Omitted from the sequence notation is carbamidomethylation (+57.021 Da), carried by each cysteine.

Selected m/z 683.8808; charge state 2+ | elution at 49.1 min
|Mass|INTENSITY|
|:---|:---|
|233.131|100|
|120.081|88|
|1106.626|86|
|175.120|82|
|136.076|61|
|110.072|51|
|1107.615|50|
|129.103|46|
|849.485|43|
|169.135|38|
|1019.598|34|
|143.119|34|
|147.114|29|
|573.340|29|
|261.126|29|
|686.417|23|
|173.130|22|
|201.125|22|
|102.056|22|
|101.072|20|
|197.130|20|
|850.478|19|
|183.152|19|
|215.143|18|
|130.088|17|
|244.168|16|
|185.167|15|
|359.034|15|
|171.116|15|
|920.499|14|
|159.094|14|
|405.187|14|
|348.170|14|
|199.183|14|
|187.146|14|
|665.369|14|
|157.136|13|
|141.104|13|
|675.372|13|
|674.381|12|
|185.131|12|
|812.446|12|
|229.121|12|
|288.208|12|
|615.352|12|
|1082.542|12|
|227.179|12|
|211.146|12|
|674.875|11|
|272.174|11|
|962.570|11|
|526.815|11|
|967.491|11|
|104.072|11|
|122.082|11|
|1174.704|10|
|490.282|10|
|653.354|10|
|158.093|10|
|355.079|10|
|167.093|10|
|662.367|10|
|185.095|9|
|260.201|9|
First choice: M(ox)ISGLYLGELVR
Probability: 0.99
Also possible: none
Theoretical neutral mass: 1365.7326 Da
Error: +10.5 ppm
Share of listed intensity explained: 40%
Backbone bonds with an ion: 7 of 11
Protein match: Hexokinase HKDC1 (HKDC1, Q2TB90)
Neutral mass: 1365.747 Da
Order not fixed by the main ion series: M1-I2, G8-V11
Matched peaks: 233.131 a2 | 1106.626 y10 | 175.120 y1 | 136.076 Imm-Y | 849.485 y7 | 1019.598 y9 | 573.340 y5 | 261.126 b2 | 686.417 y6 | 102.056 Imm-E | 197.130 b2-CH4SO | 405.187 b4 | 675.372 p-NH3 2+ | 674.875 p-H2O 2+ | 962.570 y8 | 158.093 y1-NH3

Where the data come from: Sampled organism(s): Homo sapiens. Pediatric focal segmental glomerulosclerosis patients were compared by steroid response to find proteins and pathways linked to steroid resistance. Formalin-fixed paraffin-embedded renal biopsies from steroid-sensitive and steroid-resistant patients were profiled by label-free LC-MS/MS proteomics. Conditions of this sample: material: kidney biopsy, formalin-fixed paraffin-embedded; clinical group: focal segmental glomerulosclerosis (children). Protein cleavage by trypsin. The instrument was Q Exactive HF, and the fragmentation method was HCD.